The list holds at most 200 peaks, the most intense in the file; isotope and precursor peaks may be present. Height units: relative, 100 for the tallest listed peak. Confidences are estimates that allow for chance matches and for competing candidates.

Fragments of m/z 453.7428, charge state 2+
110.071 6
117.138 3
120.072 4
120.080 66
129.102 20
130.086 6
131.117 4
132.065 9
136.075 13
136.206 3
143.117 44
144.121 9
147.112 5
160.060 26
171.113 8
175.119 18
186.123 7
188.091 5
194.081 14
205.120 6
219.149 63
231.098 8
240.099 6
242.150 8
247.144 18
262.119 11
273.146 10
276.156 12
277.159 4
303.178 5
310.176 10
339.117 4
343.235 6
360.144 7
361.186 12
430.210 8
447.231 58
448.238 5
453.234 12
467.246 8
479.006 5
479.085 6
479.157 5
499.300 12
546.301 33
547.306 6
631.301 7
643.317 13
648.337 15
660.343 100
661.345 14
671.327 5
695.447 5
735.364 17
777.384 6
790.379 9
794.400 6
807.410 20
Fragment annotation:
immonium F 120.080
y_1 175.119
a_2 219.149
b_2 247.144
internal-FN 262.119
b_3 361.186
y_4 447.231
y_4 M+1 448.238
y_5 546.301
y_5 M+1 547.306
y_6-NH3 643.317
y_6 660.343
y_6 M+1 661.345
y_7-NH3 790.379
y_7 807.410
Putative peptide: VFNVGNTR
Posterior probability: 98%
Modifications: none | Calculated monoisotopic mass: 905.4719 Da | Precursor error: -1.0 ppm | Explained intensity: 53% | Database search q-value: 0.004 | Taxon: Saccharomyces cerevisiae | Precursor neutral mass: 905.471 Da | Residues whose order the peaks leave open: G5-T7

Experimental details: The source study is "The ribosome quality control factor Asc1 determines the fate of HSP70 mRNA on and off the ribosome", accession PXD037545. The material is from Saccharomyces cerevisiae. Conditions of this sample: strain: BY4741; material: cell lysate; genotype: Asc1-3xFLAG tagged; treatment: heat shock 42°C; time: 1 h; medium: YPD; extract: anti-FLAG immunoprecipitation. Protease used: trypsin. MS used: Orbitrap Fusion.